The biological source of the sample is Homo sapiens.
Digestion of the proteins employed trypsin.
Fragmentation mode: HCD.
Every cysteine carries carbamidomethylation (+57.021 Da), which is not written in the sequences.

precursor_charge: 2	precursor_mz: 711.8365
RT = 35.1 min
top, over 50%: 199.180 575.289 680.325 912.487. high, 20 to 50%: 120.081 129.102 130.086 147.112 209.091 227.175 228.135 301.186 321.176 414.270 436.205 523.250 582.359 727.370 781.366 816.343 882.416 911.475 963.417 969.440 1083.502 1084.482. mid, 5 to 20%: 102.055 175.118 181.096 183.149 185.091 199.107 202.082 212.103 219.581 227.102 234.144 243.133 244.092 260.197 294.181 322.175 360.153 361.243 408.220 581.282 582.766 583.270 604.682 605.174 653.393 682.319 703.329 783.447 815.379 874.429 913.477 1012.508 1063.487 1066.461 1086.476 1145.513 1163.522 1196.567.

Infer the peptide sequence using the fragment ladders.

Precursor record: m/z 711.8365 | charge 2+ | neutral mass 1421.658 Da.

y series, C-terminal residue first, counted from water plus a proton (19.018):
y1 147.112: +128.094 = K
y2 234.144: +87.032 = S
y3 321.176: +87.032 = S
y4 436.205: +115.029 = tentatively D
y5 583.270: +147.065 = F
y6 680.325: +97.055 = P
y7 781.366: +101.041 = T
y8 882.416: +101.050 = T
y9 969.440: +87.024 = S
y10 1083.502: +114.062 = N
y11 1196.567: +113.065 = L/I
From the last y ion up to MH+: 226.10 = a gap that could be E + P

Combined: <gap 226.10>LNSTTPF<gap 115.029>SSK. These steps give only the mass of each gap. Each L may be isoleucine.

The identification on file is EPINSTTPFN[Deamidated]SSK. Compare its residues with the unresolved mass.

226.10 = EP (calculated 226.095)
115.029 = N[Deamidated] (calculated 115.027)
Its calculated mass is 1421.667 Da, and the precursor gives 1421.658.

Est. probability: 0.90
Peak assignments: y6 680.325 | y1 147.112 | y7 781.366 | y4 436.205 | y1-NH3 130.086 | y10 1083.502 | y1-H2O 129.102 | b2-H2O 209.091 | y3 321.176 | y9 969.440 | b10-H2O 1084.482 | F immonium 120.081 | y8 882.416 | b5-H2O 523.250 | internal-IN 228.135 | a2 199.107 | y5 583.270 | internal-PFN[Deamidated] 360.153 | precursor-NH3++ 703.329 | y11 1196.567 | internal-NS 202.082 | b2 227.102 | b3-H2O 322.175 | y2 234.144 | a1 102.055 | y10-NH3 1066.461